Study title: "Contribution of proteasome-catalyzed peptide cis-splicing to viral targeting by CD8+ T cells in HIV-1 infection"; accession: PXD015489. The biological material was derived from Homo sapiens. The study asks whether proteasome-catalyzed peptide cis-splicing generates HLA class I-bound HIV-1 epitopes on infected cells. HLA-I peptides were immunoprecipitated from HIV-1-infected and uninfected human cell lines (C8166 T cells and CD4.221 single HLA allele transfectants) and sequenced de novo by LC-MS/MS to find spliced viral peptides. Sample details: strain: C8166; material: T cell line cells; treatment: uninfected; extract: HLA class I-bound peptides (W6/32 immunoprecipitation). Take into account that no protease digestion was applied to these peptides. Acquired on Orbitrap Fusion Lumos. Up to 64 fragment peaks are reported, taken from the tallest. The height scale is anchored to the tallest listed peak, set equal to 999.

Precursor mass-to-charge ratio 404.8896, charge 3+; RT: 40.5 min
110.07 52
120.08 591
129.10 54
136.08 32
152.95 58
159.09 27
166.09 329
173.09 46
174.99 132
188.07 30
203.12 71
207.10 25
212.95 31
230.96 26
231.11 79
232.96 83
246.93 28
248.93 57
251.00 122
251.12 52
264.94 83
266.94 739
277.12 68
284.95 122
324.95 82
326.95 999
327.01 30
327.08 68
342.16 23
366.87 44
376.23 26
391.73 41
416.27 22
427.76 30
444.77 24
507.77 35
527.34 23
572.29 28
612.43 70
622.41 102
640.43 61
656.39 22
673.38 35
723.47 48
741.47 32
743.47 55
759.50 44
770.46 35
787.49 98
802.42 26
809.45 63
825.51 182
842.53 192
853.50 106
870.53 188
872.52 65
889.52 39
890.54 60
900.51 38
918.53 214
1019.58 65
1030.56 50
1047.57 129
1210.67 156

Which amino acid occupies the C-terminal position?
Phenylalanine [F].

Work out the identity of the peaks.
y1 +F	166.09
b4	527.34
b5 +I	640.43
b6 +F	787.49
b7 +M	918.53
b8 +E	1047.57
y2-18	277.12
b5-18	622.41
b6-17	770.46
b7-18	900.51
a5	612.43
a6	759.50
a7	890.54
a8	1019.58
imm F	120.08

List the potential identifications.
#1 KRNKIFMEF (0.99)

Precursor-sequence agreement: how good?
Theoretical m/z 404.8901; mass error -1.3 ppm.